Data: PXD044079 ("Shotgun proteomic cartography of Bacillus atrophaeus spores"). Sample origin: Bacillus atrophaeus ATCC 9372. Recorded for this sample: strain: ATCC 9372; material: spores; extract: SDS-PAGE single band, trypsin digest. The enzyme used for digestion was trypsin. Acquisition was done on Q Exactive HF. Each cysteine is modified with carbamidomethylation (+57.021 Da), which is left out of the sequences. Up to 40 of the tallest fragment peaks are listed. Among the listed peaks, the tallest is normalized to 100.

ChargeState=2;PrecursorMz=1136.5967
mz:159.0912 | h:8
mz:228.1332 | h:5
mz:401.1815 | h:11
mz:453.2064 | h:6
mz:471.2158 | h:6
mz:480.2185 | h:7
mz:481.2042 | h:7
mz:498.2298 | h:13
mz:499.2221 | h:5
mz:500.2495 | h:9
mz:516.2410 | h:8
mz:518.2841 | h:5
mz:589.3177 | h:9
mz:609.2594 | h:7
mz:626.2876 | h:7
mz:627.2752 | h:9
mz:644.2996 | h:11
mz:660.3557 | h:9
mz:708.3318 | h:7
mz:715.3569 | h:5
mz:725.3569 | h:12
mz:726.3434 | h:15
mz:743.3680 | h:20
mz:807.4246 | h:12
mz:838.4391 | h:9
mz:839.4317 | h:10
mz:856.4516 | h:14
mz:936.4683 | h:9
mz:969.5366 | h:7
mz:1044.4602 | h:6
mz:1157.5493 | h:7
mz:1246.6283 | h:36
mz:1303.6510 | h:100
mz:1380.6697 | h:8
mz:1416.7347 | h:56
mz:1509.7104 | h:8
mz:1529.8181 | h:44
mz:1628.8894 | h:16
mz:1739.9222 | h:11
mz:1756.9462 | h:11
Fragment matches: 1303.6510 = y12+ | 1416.7347 = y13+ | 1529.8181 = y14+ | 1246.6283 = y11+ | 743.3680 = b8+ | 1628.8894 = y15+ | 726.3434 = b8-NH3+ | 856.4516 = b9+ | 498.2298 = b6-H2O+ | 807.4246 = y7+ | 725.3569 = b8-H2O+ | 1739.9222 = y16-NH3+ | 644.2996 = b7+ | 1756.9462 = y16+ | 839.4317 = b9-NH3+ | 627.2752 = b7-NH3+ | 589.3177 = y5+ | 936.4683 = y8+ | 660.3557 = y6+ | 838.4391 = b9-H2O+ | 516.2410 = b6+ | 626.2876 = b7-H2O+ | 969.5366 = b10+ | 518.2841 = y4+ | 228.1332 = internal-VQ
Sequences that fit:
1. AGSNSVQVIIGPNVEFAAEELK (secure, 99%)
Modifications: none | Formula: C100H162N26O34 | Calculated mass: 2271.1747 Da | Intensity explained: 81% | Cleavages seen: 11 of 21 | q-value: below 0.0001 | Residues the ladder does not order: A1-V6, P12-V14, E19-K22